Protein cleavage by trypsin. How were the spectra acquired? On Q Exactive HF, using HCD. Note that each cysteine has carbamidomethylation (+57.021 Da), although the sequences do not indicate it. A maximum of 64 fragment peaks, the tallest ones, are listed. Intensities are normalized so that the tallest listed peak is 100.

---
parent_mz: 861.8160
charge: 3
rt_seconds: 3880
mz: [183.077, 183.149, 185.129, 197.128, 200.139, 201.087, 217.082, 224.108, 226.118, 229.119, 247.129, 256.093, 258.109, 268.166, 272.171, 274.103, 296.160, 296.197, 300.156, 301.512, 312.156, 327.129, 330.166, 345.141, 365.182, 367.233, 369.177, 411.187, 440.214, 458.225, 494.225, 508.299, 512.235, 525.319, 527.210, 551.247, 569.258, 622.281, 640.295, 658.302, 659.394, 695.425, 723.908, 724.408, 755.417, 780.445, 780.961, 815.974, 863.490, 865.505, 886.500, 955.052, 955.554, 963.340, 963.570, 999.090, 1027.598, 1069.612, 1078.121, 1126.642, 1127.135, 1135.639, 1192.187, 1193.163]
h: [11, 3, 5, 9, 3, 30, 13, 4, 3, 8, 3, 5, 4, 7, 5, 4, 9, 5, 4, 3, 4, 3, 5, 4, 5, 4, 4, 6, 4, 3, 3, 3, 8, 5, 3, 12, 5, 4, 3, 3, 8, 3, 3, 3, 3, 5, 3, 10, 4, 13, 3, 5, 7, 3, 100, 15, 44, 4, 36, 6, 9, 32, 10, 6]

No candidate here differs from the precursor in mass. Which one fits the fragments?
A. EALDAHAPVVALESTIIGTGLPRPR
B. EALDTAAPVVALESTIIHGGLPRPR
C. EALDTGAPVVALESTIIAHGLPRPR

C
Matched b and y fragment ions: 7 for A, 8 for B and 16 for C.

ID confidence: secure
Ions assigned:
183.077,b2-H2O
185.129,internal AL
197.128,internal PV
201.087,b2
217.082,internal DT
226.118,internal GAP
229.119,internal LD
256.093,internal DTG-H2O
268.166,internal APV
272.171,y2
274.103,internal DTG
296.160,b3-H2O
296.197,internal PVV
300.156,internal ALD
312.156,internal LDT-H2O
330.166,internal LDT
345.141,internal DTGA
367.233,internal APVV
411.187,b4-H2O
508.299,y4-NH3
512.235,b5-H2O
525.319,y4
569.258,b6-H2O
640.295,b7-H2O
658.302,b7
659.394,y12²⁺
695.425,y6
723.908,y13²⁺
724.408,y13²⁺ isotope
780.445,y14²⁺
815.974,y15²⁺
865.505,y16²⁺
886.500,y8-NH3
955.052,y18-NH3²⁺
955.554,y18-NH3²⁺ isotope
963.570,y18²⁺
999.090,y19²⁺
1027.598,y20²⁺
1069.612,y21-NH3²⁺
1078.121,y21²⁺
1126.642,y22-H2O²⁺
1127.135,y22-NH3²⁺
1135.639,y22²⁺
1192.187,y23²⁺